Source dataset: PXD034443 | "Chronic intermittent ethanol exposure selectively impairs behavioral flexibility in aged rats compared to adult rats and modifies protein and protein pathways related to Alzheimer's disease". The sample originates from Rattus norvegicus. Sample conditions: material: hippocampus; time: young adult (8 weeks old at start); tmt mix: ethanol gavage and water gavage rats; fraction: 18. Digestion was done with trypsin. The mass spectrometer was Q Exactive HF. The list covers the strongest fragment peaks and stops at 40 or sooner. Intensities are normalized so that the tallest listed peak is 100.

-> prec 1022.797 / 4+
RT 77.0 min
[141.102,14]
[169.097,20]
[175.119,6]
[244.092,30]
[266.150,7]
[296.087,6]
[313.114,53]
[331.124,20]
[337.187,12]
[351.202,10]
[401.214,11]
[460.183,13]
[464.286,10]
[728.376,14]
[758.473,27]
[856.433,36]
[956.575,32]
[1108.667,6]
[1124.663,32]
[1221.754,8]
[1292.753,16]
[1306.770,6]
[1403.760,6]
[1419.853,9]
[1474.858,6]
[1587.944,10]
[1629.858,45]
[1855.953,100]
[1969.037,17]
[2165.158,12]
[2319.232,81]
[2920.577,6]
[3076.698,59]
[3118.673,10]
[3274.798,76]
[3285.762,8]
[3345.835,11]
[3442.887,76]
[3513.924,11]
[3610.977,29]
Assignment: DQSFPAPAPTPLK(tmtpro)DPGPVIPEPEK(tmtpro)DGAPMVPER
Est. probability: 99%
Other possibilities: none
Mods: a TMTpro tag on K13 and a TMTpro tag on K24; Molecular formula: C172[13C]14H293N41[15N]4O55S; Calculated mass: 4087.1585 Da; Matched intensity: 87%; Backbone bonds with an ion: 18 of 32; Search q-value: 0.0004; Protein: Microtubule-associated protein 6 (Map6, Q63560); Protein's organism: Rattus norvegicus; Measured neutral mass: 4087.159 Da
Fragment assignments: 141.10 = internal-PA-CO, 169.10 = internal-PA, 175.12 = y1, 244.09 = b2, 266.15 = internal-PAP, 313.11 = b3-H2O, 331.12 = b3, 337.19 = internal-PAPA, 351.20 = internal-PGPV, 401.21 = y3, 460.18 = b4-H2O, 464.29 = internal-PGPVI, 728.38 = y6, 758.47 = internal-PLK(tmtpro)D, 856.43 = y8, 956.58 = internal-PTPLK(tmtpro)D, 1403.76 = y10, 1629.86 = y12, 1855.95 = y14, 1969.04 = y15, 2165.16 = y17, 2319.23 = y19, 3076.70 = y23, 3274.80 = y25, 3345.84 = y26, 3442.89 = y27, 3513.92 = y28, 3610.98 = y29